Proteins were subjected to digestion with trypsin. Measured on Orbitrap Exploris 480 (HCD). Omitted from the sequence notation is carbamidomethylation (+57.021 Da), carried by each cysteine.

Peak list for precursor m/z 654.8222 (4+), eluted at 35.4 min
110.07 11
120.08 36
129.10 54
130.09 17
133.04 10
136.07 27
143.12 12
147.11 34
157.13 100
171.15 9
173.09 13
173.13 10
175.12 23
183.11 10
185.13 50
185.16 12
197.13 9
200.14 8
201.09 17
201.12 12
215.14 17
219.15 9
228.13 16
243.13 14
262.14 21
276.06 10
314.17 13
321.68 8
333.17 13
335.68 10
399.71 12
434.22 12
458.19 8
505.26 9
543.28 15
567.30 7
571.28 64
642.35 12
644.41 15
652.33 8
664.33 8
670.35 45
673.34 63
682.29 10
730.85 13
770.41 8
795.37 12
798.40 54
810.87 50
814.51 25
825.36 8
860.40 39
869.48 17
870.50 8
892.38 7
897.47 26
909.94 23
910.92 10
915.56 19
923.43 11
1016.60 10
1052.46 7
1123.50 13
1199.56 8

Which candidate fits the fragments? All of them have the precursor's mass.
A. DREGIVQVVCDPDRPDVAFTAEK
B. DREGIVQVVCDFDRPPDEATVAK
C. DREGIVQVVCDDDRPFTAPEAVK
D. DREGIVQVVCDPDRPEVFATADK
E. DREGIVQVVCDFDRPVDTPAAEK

Option: D; peptide: DREGIVQVVCDPDRPEVFATADK. b and y ion matches: 14 for A, 13 for B, 13 for C, 19 for D and 13 for E.

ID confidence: 0.99
Assignments: 120.08: Imm-F; 129.10: y1-H2O; 130.09: y1-NH3; 133.04: Imm-C(cam); 147.11: y1; 173.09: AT internal; 200.14: VQ-CO internal; 228.13: VQ internal; 262.14: y2; 276.06: CD internal; 333.17: y3; 335.68: b6++; 399.71: b7++; 434.22: y4; 458.19: b4; 505.26: y5; 543.28: a5; 567.30: y10++; 571.28: b5; 642.35: a6; 652.33: y6; 664.33: y12-H2O++; 670.35: b6; 673.34: y12++; 730.85: y13++; 770.41: a7; 798.40: b7; 810.87: y14++; 860.40: y15++; 869.48: a8; 897.47: b8; 909.94: y16++